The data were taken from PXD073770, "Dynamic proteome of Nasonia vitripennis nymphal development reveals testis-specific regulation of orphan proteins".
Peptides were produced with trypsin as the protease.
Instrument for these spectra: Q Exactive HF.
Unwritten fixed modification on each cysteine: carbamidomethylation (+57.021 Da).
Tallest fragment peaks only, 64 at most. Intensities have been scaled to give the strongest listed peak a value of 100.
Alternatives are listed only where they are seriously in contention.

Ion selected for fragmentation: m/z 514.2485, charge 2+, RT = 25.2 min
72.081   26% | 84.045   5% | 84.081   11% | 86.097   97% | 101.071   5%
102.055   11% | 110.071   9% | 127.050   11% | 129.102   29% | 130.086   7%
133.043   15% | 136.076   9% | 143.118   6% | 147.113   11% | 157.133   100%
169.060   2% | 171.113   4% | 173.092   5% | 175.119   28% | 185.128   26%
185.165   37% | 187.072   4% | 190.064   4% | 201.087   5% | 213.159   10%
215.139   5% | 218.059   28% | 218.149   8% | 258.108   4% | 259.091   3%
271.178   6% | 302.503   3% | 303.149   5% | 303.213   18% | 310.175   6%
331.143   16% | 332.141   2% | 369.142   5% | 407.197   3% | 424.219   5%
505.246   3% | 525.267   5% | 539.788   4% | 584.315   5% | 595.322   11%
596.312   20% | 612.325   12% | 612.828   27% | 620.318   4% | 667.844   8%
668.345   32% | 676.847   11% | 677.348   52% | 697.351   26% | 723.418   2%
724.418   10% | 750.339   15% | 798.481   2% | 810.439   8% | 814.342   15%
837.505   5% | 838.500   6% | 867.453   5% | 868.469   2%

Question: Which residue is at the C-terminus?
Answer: Lysine (K).

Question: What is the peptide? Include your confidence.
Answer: CGLTATNYK
Assignment confidence: high

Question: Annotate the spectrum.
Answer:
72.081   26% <n/a> | 84.045   5% <n/a> | 84.081   11% <imm. K-NH3> | 86.097   97% <imm. L/I> | 101.071   5% <n/a>
102.055   11% <n/a> | 110.071   9% <n/a> | 127.050   11% <n/a> | 129.102   29% <y1-H2O> | 130.086   7% <y1-NH3>
133.043   15% <a1> | 136.076   9% <imm. Y> | 143.118   6% <n/a> | 147.113   11% <y1> | 157.133   100% <n/a>
169.060   2% <n/a> | 171.113   4% <n/a> | 173.092   5% <n/a> | 175.119   28% <n/a> | 185.128   26% <n/a>
185.165   37% <n/a> | 187.072   4% <n/a> | 190.064   4% <a2> | 201.087   5% <n/a> | 213.159   10% <n/a>
215.139   5% <n/a> | 218.059   28% <b2> | 218.149   8% <n/a> | 258.108   4% <n/a> | 259.091   3% <n/a>
271.178   6% <n/a> | 302.503   3% <n/a> | 303.149   5% <a3> | 303.213   18% <n/a> | 310.175   6% <y2>
331.143   16% <b3> | 332.141   2% <n/a> | 369.142   5% <n/a> | 407.197   3% <y3-NH3> | 424.219   5% <y3>
505.246   3% <prec-H2O^2> | 525.267   5% <y4> | 539.788   4% <n/a> | 584.315   5% <n/a> | 595.322   11% <n/a>
596.312   20% <n/a> | 612.325   12% <n/a> | 612.828   27% <n/a> | 620.318   4% <n/a> | 667.844   8% <n/a>
668.345   32% <n/a> | 676.847   11% <n/a> | 677.348   52% <n/a> | 697.351   26% <y6> | 723.418   2% <n/a>
724.418   10% <n/a> | 750.339   15% <n/a> | 798.481   2% <n/a> | 810.439   8% <y7> | 814.342   15% <n/a>
837.505   5% <n/a> | 838.500   6% <n/a> | 867.453   5% <y8> | 868.469   2% <n/a>